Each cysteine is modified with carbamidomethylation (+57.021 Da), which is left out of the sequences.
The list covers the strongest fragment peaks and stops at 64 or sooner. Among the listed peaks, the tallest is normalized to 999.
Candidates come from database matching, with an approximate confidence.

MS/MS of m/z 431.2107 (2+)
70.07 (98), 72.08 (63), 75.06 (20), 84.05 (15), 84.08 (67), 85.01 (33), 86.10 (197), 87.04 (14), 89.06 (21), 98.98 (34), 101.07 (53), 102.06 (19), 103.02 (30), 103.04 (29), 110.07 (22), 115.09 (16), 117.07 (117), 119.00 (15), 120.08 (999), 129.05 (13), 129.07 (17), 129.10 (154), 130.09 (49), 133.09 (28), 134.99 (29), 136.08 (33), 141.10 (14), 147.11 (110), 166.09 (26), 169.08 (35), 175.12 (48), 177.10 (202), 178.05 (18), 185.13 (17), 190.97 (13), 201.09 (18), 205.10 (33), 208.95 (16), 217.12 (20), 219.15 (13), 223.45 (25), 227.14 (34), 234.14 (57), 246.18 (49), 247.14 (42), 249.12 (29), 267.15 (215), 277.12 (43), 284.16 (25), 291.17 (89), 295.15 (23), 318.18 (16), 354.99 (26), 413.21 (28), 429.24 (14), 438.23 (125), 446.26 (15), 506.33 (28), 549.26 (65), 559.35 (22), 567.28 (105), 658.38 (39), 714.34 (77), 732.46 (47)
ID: FFEFGSK
Estimated confidence: high
Modifications: none
Molecular formula: C43H56N8O11
Calculated mass: 860.4069 Da
Error: -0.0 ppm
Backbone bonds with an ion: 6 of 6
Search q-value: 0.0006
Protein match: mRNA-binding protein PUF3 (PUF3, Q07807)
Taxon: Saccharomyces cerevisiae
Neutral mass: 860.407 Da
Order not fixed by the main ion series: none
Matched peaks: y1 (147.11), y2 (234.14), y3 (291.17), y4 (438.23), y5 (567.28), y6 (714.34), b2 (295.15), y1-H2O (129.10), y1-NH3 (130.09), y5-H2O (549.26), a2 (267.15), internal FG-CO (177.10), internal FG (205.10), internal FE-CO (249.12), internal FE (277.12), immonium E-H2O (84.05), immonium K-NH3 (84.08), immonium E (102.06), immonium F (120.08)

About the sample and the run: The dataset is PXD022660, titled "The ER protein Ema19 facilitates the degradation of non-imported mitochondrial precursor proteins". The study's record names Chlamydomonas reinhardtii and Saccharomyces cerevisiae. Sample details: material: cell lysate; medium: full medium with 2% glucose; extract: GFP-Trap co-immunoprecipitation, on-bead tryptic digest. The peptides come from proteins digested with trypsin. Instrument for these spectra: Q Exactive HF. Charge deconvolution was applied to those fragments whose charge was readable.